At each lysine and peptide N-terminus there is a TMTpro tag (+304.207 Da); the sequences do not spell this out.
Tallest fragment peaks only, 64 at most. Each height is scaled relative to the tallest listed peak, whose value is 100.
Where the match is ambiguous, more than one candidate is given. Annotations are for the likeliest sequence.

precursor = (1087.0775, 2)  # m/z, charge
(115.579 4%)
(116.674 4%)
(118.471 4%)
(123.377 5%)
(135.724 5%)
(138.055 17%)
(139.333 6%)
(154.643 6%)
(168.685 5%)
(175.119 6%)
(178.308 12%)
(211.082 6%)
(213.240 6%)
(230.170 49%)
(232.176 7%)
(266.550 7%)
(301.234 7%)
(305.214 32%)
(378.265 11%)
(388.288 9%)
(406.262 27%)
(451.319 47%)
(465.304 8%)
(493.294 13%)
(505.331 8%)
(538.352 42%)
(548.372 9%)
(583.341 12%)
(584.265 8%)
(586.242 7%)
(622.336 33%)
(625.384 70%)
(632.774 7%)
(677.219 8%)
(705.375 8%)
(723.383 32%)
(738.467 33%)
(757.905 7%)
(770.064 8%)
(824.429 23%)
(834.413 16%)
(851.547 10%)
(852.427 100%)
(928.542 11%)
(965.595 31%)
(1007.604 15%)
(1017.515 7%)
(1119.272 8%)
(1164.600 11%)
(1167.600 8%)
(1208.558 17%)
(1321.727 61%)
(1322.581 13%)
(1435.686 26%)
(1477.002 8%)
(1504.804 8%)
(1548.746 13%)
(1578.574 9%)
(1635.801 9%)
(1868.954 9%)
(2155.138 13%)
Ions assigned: y1 +K = 451.32, y2 +S = 538.35, y3 +S = 625.38, y4 +L = 738.47, y5 +L = 851.55, y6 +N = 965.60, y10 = 1321.73, b1 +T = 406.26, b2 +S = 493.29, b3 +E = 622.34, b4 +T = 723.38, b5 +E = 852.43, b9 = 1208.56, b11 +NL = 1435.69, b13 +LS = 1635.80, b4-H2O = 705.38, b5-H2O = 834.41, a1 = 378.27, a5 = 824.43, internal-PSGDNL = 584.27, cleaved tag = 305.21
Putative IDs: {"TSETEPSGDNLLSSK": "almost certain, 99%"}
Modifications: only the fixed ones
Calculated mass: 2172.1407 Da
Error: -0.1 ppm
Bonds covered: 11 of 14
From protein: Rho GTPase-activating protein 31 (Arhgap31, A6X8Z5)
Protein positions: 1296-1310
Species: Mus musculus
Neutral mass: 2172.140 Da

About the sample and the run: Sampled organism(s): Mus musculus. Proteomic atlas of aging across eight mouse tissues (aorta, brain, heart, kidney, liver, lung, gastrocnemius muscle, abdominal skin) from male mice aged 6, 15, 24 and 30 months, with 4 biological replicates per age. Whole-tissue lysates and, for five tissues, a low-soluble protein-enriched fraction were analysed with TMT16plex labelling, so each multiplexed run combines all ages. Conditions of this sample: strain: C57BL/6J; genotype: wild type; mixed in run: ages 6, 15, 24 and 30 months. Digested with trypsin. What were the spectra measured on? Orbitrap Fusion Lumos.